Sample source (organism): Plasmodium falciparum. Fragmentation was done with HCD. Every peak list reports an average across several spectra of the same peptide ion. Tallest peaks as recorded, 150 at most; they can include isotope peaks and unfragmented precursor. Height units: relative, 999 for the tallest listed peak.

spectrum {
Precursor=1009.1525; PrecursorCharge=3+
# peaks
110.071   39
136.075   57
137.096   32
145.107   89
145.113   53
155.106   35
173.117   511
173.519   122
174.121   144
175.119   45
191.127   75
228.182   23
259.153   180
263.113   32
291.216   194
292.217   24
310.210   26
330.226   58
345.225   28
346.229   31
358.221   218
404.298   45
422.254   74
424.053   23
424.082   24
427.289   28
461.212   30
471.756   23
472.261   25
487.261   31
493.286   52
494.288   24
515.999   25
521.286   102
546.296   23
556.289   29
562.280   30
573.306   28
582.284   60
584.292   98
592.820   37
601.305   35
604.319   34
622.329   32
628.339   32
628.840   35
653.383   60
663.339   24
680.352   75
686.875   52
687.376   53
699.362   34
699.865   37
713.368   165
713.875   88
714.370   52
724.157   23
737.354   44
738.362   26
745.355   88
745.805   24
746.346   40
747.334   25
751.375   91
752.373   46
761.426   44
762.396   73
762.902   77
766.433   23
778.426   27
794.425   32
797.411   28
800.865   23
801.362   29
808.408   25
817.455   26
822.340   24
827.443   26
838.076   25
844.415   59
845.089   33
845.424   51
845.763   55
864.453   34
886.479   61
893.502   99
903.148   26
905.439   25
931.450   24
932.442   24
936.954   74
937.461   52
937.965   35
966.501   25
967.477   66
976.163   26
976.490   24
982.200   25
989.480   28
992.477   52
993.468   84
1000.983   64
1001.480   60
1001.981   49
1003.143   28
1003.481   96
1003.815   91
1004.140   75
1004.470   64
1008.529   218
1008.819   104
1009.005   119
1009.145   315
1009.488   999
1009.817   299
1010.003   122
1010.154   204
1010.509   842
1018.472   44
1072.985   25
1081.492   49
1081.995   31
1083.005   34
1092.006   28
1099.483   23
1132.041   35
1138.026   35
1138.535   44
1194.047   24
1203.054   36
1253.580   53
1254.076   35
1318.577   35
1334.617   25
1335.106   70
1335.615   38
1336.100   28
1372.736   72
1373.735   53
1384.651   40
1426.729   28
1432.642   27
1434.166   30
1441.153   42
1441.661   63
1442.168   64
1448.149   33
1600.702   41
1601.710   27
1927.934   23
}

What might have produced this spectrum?
1) [+144.1021]-NVYTEIC[+57.0215]EK[+144.1021]PANGNESSVYC[+57.0215]MK[+144.1021], probability 99%

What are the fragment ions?
ion	m/z
Imm-Y	136.08
whole tag	145.11
b1	259.15
y1	291.22
y1 13C	292.22
a2	330.23
b2	358.22
y2	422.25
a3	493.29
a3 13C	494.29
b3	521.29
C[+57.0215]EK[+144.1021] internal	562.28
y3	582.28
b4-H2O	604.32
b4	622.33
b9++	713.37
b9++ 13C	713.88
b9++ 13C2	714.37
y4	745.36
y4 13C	746.35
b5	751.38
b5 13C	752.37
b11++	797.41
y13++	800.87
y13++ 13C	801.36
y5	844.42
y5 13C	845.42
b6	864.45
y6	931.45
y6 13C	932.44
y14++	936.95
y14++ 13C	937.46
y14++ 13C2	937.97
y15-H2O++	992.48
parent-H2O+++	1003.14
parent-NH3+++	1003.48
parent-NH3+++ 13C	1003.82
parent-NH3+++ 13C2	1004.14
parent-NH3+++ 13C3	1004.47
parent+++	1009.15
parent+++ 13C	1009.49
parent+++ 13C2	1009.82
parent+++ 13C3	1010.15
y7	1018.47
y16-NH3++	1072.99
y16++	1081.49
y16++ 13C	1082.00
b17-NH3++	1083.01
b18-H2O++	1132.04
y17++	1138.03
y17++ 13C	1138.54
y18-NH3++	1194.05
y10	1318.58
y20++	1334.62
y20++ 13C	1335.11
y20++ 13C2	1335.62
y20++ 13C3	1336.10
y11	1432.64
y13	1600.70
y13 13C	1601.71

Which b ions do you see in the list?
b1, b2, b3, b4, b5, b6, b9 and b11.

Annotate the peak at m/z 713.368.
Identity of m/z 713.368: b9++ - the first 9 residues (NVYTEICEK), charge 2+.

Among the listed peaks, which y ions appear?
y1, y2, y3, y4, y5, y6, y7, y10, y11, y13, y14, y16, y17 and y20.